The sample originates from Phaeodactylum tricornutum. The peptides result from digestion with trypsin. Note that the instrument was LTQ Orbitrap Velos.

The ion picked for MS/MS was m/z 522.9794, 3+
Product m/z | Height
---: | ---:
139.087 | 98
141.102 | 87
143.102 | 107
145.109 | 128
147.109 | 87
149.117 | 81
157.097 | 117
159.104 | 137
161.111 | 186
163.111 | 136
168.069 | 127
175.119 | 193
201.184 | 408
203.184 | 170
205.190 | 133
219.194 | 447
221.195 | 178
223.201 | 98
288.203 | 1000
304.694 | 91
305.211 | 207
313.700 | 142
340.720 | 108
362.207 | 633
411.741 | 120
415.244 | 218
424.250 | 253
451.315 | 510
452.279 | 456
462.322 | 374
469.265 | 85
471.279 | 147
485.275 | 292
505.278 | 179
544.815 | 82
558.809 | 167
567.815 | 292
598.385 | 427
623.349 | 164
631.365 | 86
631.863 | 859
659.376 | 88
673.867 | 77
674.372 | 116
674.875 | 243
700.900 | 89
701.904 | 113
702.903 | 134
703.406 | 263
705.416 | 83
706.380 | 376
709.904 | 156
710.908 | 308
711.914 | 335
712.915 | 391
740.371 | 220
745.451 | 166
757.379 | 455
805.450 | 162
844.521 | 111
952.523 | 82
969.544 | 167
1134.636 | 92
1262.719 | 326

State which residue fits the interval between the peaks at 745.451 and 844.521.
The residue mass of valine (V) is 99.068, which matches the gap of 99.070.

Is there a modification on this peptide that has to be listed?
Yes. The peptide carries the following: an iTRAQ 8-plex tag on the N-terminus and an iTRAQ 8-plex tag on K7.

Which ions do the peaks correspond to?
  451.315 y1
  598.385 y2
  745.451 y3
  844.521 y4
  452.279 b1
  304.694 b2²⁺
  362.207 b3²⁺
  411.741 b4²⁺
  969.544 b5
  485.275 b5²⁺
  558.809 b6²⁺
  706.380 b3-NH3
  805.450 b4-NH3
  952.523 b5-NH3
  305.211 tag ion

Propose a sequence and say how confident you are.
(itraq8)-FRDVFFK(itraq8) (confidence 0.99)

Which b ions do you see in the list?
b1, b2, b3, b4, b5 and b6.

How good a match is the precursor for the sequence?
Taking 522.9799 as the calculated m/z, the error equals -1.0 ppm.